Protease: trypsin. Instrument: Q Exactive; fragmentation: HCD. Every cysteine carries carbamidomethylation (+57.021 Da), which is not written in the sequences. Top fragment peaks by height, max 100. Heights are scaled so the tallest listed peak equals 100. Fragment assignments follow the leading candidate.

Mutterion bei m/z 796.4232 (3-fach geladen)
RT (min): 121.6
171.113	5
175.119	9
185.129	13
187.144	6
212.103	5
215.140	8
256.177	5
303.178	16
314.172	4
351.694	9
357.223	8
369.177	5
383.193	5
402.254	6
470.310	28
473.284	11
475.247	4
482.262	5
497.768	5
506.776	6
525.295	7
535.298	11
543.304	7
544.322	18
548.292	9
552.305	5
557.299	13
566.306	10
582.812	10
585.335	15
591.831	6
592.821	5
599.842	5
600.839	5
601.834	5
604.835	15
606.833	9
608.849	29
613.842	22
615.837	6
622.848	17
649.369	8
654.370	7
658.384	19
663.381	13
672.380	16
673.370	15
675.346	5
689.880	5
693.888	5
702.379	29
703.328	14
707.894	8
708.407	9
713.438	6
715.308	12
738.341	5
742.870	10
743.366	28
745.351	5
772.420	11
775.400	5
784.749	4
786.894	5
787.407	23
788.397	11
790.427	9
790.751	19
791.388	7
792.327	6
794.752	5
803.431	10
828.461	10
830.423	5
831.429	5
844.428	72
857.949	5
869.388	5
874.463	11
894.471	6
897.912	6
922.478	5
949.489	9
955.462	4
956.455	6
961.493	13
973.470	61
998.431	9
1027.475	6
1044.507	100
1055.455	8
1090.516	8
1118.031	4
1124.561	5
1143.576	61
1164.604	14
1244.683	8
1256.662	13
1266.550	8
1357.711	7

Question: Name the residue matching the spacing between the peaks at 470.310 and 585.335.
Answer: The difference is 115.025, which corresponds to asparagine (N) with deamidation, residue mass 115.027.

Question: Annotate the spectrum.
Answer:
171.113 → internal-VA
175.119 → y1
187.144 → internal-TI-CO
215.140 → internal-TI
256.177 → b2
303.178 → y3
357.223 → b3
470.310 → b4
473.284 → y5
506.776 → b9-H2O^2
544.322 → y6
557.299 → b10-H2O^2
566.306 → b10^2
585.335 → b5
613.842 → b11-H2O^2
622.848 → b11^2
663.381 → b12-H2O^2
672.380 → b12^2
673.370 → y7
707.894 → b13^2
713.438 → b6
772.420 → b14^2
787.407 → y8
790.427 → p-H2O^3
790.751 → p-NH3^3
828.461 → b7
844.428 → y9
857.949 → b16^2
922.478 → b17^2
949.489 → b18-NH3^2
955.462 → y10-H2O
973.470 → y10
1027.475 → y11-NH3
1044.507 → y11
1143.576 → y12
1244.683 → b11
1256.662 → y13
1357.711 → y14

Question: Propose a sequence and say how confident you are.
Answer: RVTIN[Deamidated]KDTTTIVAEGNEAAVGAR (confident)

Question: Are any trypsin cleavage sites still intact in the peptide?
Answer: 2 missed: after R1 and K6.

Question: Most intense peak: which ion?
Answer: The peak at m/z 1044.507 belongs to y11, i.e. the last 11 residues (AEGNEAAVGAR), charge 1+.